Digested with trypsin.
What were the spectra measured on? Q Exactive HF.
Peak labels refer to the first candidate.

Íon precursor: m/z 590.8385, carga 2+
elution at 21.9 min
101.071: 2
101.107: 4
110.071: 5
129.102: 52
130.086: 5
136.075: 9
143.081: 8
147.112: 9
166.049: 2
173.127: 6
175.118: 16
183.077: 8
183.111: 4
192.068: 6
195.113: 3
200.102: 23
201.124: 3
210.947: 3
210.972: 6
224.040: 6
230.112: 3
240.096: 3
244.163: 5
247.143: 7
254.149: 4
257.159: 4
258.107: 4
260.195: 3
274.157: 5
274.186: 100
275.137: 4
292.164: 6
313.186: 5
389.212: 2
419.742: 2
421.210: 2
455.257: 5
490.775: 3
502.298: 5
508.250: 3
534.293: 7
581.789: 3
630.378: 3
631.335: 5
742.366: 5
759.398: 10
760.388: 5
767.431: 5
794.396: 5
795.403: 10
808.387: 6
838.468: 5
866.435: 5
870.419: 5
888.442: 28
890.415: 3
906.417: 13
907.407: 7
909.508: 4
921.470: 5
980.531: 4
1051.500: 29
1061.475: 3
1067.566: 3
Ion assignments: y1 +K at 147.112; y2 +I at 260.195; y5 +QEL at 630.378; y6 +H at 767.431; y7 +A at 838.468; y7^2 at 419.742; y8 +A at 909.508; y8^2 at 455.257; y9 +A at 980.531; y9^2 at 490.775; y10 +S at 1067.566; y10^2 at 534.293; b2 +IS at 201.124; b8 at 808.387; b9 +L at 921.470; y1-H2O at 129.102; y1-NH3 at 130.086; b2-H2O at 183.111; b3-H2O at 254.149; a2 at 173.127; a3 at 244.163; Q immonium at 101.071; K immonium at 101.107; H immonium at 110.071
Ranked matches:
  ISAAAHQELIK (confidence 0.99)
Mods: none; Molecular formula: C52H89N15O16; Order not fixed by the main ion series: Q7-E8